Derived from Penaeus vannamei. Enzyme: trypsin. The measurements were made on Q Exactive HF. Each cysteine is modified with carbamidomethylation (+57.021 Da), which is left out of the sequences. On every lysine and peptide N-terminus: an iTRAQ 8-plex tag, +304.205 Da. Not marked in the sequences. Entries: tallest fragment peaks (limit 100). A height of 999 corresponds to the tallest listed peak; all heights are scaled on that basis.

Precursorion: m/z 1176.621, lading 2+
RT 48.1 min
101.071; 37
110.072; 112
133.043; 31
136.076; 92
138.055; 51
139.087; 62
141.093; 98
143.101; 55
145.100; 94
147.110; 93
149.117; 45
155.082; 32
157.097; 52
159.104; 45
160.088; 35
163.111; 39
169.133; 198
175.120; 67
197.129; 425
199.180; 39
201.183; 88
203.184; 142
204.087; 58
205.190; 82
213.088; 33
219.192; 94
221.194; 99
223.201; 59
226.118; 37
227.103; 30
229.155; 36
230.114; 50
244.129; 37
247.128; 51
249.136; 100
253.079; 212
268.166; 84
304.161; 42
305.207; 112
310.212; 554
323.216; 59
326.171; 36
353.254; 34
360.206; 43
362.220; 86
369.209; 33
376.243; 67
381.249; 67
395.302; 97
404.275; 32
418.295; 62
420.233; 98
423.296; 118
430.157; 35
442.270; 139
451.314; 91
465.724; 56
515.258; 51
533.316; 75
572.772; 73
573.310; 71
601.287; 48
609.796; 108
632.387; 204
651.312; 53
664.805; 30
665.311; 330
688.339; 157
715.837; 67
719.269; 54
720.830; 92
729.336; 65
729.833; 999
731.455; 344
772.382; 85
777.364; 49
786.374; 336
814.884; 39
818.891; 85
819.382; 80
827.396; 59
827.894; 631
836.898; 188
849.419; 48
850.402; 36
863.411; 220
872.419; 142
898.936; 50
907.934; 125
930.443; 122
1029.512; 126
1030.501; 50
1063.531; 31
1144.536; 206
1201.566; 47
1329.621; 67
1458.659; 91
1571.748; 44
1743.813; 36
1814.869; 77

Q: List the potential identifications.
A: HMDGGQVDGQEITAAPVLIP
Confidence: 99%
Alternative assignments: n/a

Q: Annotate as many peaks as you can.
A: 729.833 b(11)++ | 827.894 b(13)-H2O++ | 310.212 internal PVL | 197.129 internal PV | 786.374 b(12)++ | 665.311 b(10)++ | 863.411 b(14)-H2O++ | 1144.536 b(8)+ | 169.133 internal PV-CO | 836.898 b(13)++ | 688.339 b(3)+ | 872.419 b(14)++ | 442.270 b(1)+ | 1029.512 b(7)+ | 907.934 b(15)++ | 930.443 b(6)+ | 423.296 y(4)-H2O+ | 110.072 imm H | 720.830 b(11)-H2O++ | 1458.659 b(11)+ | 268.166 internal APV | 1814.869 b(15)+ | 573.310 b(2)+ | 1329.621 b(10)+ | 381.249 internal APVL | 898.936 b(15)-H2O++ | 777.364 b(12)-H2O++ | 1201.566 b(9)+ | 1571.748 b(12)+ | 226.118 internal TAA-H2O | 101.071 imm Q | 244.129 internal TAA | 1743.813 b(14)+ | 229.155 y(2)+ | 430.157 internal DGQE

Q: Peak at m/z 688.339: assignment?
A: m/z 688.339 = b(3)+; the first 3 residues (HMD), charge 1+.

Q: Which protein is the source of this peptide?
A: Putative RNA-binding protein with serine-rich domain 1-B (C7M84_014328, A0A423U9N8), residues 213 to 232.